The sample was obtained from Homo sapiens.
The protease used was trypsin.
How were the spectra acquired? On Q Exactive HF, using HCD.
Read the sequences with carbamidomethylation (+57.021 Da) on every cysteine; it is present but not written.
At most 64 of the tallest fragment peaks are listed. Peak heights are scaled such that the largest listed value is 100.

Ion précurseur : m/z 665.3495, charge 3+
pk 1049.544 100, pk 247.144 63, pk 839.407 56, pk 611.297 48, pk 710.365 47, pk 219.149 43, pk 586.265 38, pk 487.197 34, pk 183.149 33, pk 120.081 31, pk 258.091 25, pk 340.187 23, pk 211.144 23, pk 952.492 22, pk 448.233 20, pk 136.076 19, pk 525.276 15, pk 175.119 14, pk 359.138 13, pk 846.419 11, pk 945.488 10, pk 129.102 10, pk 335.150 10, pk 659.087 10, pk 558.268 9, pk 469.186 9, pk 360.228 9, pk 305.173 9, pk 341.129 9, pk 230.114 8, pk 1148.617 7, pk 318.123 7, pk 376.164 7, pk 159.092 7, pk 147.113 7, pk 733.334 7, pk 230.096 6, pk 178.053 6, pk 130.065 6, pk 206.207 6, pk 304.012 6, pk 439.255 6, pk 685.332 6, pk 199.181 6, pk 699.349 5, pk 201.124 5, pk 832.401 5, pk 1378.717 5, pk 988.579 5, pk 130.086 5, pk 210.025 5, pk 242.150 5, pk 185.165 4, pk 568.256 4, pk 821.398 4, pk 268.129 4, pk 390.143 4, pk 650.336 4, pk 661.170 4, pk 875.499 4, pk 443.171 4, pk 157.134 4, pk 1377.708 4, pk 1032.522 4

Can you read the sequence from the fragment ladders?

The precursor sits at m/z 665.3495 with charge 3+, so the neutral mass is 1993.027 Da.

Starting from water plus a proton (19.018), the y series reads from the C-terminus:
y1 175.119: +156.101 = R
y2 335.150: +160.031 = C(+57.02)
y3 448.233: +113.083 = L/I
y4 611.297: +163.064 = Y
y5 710.365: +99.068 = V
y6 839.407: +129.042 = E
y7 952.492: +113.085 = L/I
y8 1049.544: +97.052 = P
y9 1148.617: +99.073 = V
y11 1377.708: +229.091 = perhaps Q + T (order unknown)
The whole peptide (MH+) lies 616.33 above the last y ion, matching unidentified residues

b ions read from the N-terminal end; the starting point is a proton (1.007):
b2 247.144: +246.137 = perhaps F + V (order unknown)
b3 360.228: +113.084 = L/I
b? 846.419: +486.191 = unidentified residues
b? 945.488: +99.069 = V

Between the cleavages of b 360.228 and y 1377.708, by the precursor mass: 257.11 = perhaps A + W, or E + Q (order unknown)

Sequence with mass gaps: (246.137 Da)L(257.11 Da)(229.091 Da)VPLEVYLCR. L stands for leucine or isoleucine, which have the same mass.

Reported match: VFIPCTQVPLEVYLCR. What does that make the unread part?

VF accounts for the 246.137 gap (calc. 246.137).
PC[Carbamidomethyl] accounts for the 257.11 gap (calc. 257.083).
TQ accounts for the 229.091 gap (calc. 229.106).
The whole peptide comes to 1993.017 Da, against 1993.027 measured.

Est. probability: 0.99
Assigned peaks:
ion	m/z
y8+	1049.54
b2+	247.14
y6+	839.41
y4+	611.30
y5+	710.37
a2+	219.15
internal-PCTQV	586.27
internal-PCTQ	487.20
internal-IP-CO	183.15
imm F	120.08
internal-PC	258.09
internal-PLE	340.19
internal-IP	211.14
y7+	952.49
y3+	448.23
imm Y	136.08
y8++	525.28
y1+	175.12
internal-PCT	359.14
b7+	846.42
b8+	945.49
y2+	335.15
b3+	360.23
internal-PCT-H2O	341.13
internal-TQ	230.11
y9+	1148.62
y2-NH3+	318.12
internal-PC-CO	230.10
internal-VPLE	439.26
y11+ isotope	1378.72
y6-H2O+	821.40
internal-CTQ	390.14
y11+	1377.71
y8-NH3+	1032.52